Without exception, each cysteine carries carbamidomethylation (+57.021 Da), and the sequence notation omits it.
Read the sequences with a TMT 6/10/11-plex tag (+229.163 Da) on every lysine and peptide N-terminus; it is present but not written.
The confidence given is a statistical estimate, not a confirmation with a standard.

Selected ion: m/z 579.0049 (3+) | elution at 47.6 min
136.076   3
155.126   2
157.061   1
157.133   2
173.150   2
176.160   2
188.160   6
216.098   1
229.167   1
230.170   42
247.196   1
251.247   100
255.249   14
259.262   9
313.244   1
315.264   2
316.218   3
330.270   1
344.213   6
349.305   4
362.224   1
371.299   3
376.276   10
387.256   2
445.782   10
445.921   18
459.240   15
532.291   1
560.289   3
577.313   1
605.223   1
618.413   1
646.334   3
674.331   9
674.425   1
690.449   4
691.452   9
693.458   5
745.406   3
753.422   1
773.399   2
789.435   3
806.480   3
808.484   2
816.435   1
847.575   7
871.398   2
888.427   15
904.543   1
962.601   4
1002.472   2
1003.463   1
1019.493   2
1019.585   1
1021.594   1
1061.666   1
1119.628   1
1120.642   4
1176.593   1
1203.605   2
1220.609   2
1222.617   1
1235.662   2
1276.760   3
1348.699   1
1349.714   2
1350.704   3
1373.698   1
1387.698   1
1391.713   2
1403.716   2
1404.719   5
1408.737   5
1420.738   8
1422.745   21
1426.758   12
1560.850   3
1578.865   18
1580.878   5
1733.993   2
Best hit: NDTNVDNKK
Est. probability: 0.99
Modified residues: only the fixed ones | Molecular formula: C65[13C]12H130N17[15N]3O24 | Cleavages seen: 8 of 8 | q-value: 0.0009 | Protein: Calponin-homology (CH) domain-containing protein (MGAL_10B092334B, A0A8B6CEG0) | Residues: 1436-1444 | Protein's organism: Mytilus galloprovincialis | Order not shown by the fragments: none
Annotated peaks: 376.276 -> y1 +K; 847.575 -> y3 +NK; 962.601 -> y4 +D; 1061.666 -> y5 +V; 1276.760 -> y7 +TN; 344.213 -> b1 +N; 459.240 -> b2 +D; 560.289 -> b3 +T; 674.331 -> b4 +N; 773.399 -> b5 +V; 888.427 -> b6 +D; 1002.472 -> b7 +N; 871.398 -> b6-NH3; 316.218 -> a1; 532.291 -> a3; 646.334 -> a4; 745.406 -> a5; 230.170 -> cleaved tag

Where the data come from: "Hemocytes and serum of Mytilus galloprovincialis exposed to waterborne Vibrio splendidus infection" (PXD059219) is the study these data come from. The sample analysed here came from Mytilus galloprovincialis. Conditions of this sample: run type: fraction series; material: hemocytes; tmt mix: 5 control and 5 Vibrio splendidus infected pools; fraction: high pH fraction 4. Protein digestion was performed with trypsin. Spectra from LTQ Orbitrap Elite.